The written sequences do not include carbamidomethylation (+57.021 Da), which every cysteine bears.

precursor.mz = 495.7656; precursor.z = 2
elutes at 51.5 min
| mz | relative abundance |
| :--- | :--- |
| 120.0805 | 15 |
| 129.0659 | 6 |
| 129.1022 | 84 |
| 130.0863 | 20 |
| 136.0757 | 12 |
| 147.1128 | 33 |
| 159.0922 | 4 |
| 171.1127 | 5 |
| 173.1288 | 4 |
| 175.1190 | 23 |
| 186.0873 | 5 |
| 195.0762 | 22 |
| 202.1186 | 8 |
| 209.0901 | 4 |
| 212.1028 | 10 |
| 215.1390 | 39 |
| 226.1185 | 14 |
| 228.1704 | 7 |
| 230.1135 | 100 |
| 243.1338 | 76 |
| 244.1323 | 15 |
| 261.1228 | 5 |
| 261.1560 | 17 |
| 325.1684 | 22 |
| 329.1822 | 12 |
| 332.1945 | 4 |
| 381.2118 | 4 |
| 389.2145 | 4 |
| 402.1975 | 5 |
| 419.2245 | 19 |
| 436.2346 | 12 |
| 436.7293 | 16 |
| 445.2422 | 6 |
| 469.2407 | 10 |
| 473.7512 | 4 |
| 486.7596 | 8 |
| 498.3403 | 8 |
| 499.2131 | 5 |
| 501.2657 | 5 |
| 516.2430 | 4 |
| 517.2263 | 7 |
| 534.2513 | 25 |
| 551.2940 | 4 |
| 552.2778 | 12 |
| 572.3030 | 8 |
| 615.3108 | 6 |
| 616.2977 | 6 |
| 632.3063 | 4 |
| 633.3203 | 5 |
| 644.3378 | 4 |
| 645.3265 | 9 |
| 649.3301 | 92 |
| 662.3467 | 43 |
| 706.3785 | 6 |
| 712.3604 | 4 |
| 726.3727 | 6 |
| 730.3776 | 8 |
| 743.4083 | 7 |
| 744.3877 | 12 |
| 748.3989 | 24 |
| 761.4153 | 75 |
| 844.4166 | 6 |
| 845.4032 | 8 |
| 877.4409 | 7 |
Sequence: TQVKDSANK, probability 99%
Modifications: none
Calculated mass: 989.5142 Da
Mass error: +2.5 ppm
Share of listed intensity explained: 56%
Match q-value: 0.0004
Protein match: Apolipoprotein A-I (LOC127362115, A0A8P4GDQ8)
Protein positions: 41-49
Protein's organism: Dicentrarchus labrax
Peptide ends: one end was not made by the enzyme
Assigned peaks:
b2 230.1135
y1-H2O 129.1022
y7 761.4153
y6 662.3467
y1 147.1128
y5 534.2513
y1-NH3 130.0863
y4 419.2245
y2 261.1560
y8-NH3^2 436.7293
y2-NH3 244.1323
b3 329.1822
y8-H2O^2 436.2346
y7-NH3 744.3877
b2-H2O 212.1028
y6-NH3 645.3265
precursor-H2O^2 486.7596
b5 572.3030
b7 730.3776
a2 202.1186
y5-NH3 517.2263
y7-H2O 743.4083
int(VK) 228.1704
y8^2 445.2422
b8 844.4166
int(AN) 186.0873
y4-NH3 402.1975
y7^2 381.2118
b7-H2O 712.3604
y3 332.1945
y5-H2O 516.2430
y6-H2O 644.3378

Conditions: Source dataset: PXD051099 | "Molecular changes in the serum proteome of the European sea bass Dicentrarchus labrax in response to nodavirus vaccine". Organism of origin: Dicentrarchus labrax. Sample details: material: blood serum. The proteins were cleaved with trypsin. MS instrument: Orbitrap Exploris 480.